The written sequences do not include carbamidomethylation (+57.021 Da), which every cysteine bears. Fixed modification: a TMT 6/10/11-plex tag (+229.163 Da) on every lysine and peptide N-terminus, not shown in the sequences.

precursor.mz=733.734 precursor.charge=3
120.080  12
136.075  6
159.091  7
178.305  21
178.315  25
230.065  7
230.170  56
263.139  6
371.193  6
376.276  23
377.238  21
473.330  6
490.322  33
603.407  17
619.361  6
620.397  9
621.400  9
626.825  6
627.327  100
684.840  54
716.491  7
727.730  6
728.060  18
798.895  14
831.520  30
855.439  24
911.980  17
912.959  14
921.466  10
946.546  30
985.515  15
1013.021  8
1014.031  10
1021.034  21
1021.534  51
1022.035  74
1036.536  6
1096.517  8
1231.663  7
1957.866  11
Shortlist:
* FLIIDDGWQQIENK with a sodium ion in place of a proton (+21.982 Da); the site is not settled, 0.90
Marked peaks:
627.327 → y8++
230.170 → cleaved tag
684.840 → y9++
490.322 → b2
946.546 → b6
831.520 → b5
855.439 → y12++
376.276 → y1
377.238 → b1
728.060 → prec-NH3+++
911.980 → y13++
603.407 → b3
798.895 → y11++
120.080 → imm. F
159.091 → imm. W
716.491 → b4
727.730 → prec-H2O+++

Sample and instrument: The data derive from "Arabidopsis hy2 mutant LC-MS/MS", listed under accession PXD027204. The sample comes from Arabidopsis thaliana. Conditions of this sample: strain: Col-4; material: seedlings; genotype: wild type; medium: half-strength Murashige and Skoog, 1% sucrose, agar; fraction: 5. The digesting enzyme was trypsin. Fragmentation was carried out by HCD, with Orbitrap Fusion Lumos as the instrument.